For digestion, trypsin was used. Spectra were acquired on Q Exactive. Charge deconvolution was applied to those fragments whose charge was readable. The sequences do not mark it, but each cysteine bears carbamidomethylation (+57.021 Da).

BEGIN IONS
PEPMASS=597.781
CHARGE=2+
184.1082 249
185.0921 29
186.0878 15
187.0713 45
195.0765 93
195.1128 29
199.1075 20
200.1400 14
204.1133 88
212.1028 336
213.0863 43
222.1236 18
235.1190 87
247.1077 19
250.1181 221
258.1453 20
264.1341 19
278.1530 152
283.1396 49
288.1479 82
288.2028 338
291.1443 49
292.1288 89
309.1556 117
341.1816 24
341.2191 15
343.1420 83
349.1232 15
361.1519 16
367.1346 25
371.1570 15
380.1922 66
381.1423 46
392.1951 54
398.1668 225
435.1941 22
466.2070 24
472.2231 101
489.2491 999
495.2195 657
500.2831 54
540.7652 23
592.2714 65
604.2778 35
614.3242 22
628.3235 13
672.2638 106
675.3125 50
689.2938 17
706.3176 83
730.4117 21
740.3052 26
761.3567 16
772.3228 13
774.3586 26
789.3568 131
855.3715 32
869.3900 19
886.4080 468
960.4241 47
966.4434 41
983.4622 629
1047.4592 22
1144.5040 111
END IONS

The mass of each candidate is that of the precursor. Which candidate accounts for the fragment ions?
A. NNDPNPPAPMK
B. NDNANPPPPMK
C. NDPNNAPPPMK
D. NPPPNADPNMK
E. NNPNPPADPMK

D = NPPPNADPNMK. Per candidate, the matched b and y ions number 2 for A, 2 for B, 2 for C, 12 for D and 2 for E.

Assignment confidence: secure
Peak annotations: {"a2": 184.11, "int DP-CO": 185.09, "int NA": 186.09, "int AD": 187.07, "b2-NH3": 195.08, "int PP": 195.11, "b2": 212.10, "int DP": 213.09, "y2": 278.15, "int PNA": 283.14, "b3-H2O": 291.14, "b3-NH3": 292.13, "b3": 309.16, "int PNM": 343.14, "int PPNA": 380.19, "y3": 392.20, "int PNAD": 398.17, "y8-NH3^2": 435.19, "y4-NH3": 472.22, "y4": 489.25, "int PPNAD": 495.22, "y10^2": 540.77, "int PPPNAD": 592.27, "y5": 604.28, "y6": 675.31, "b7-NH3": 689.29, "b7": 706.32, "y7-NH3": 772.32, "y7": 789.36, "y8-NH3": 869.39, "y8": 886.41, "y9-NH3": 966.44, "y9": 983.46}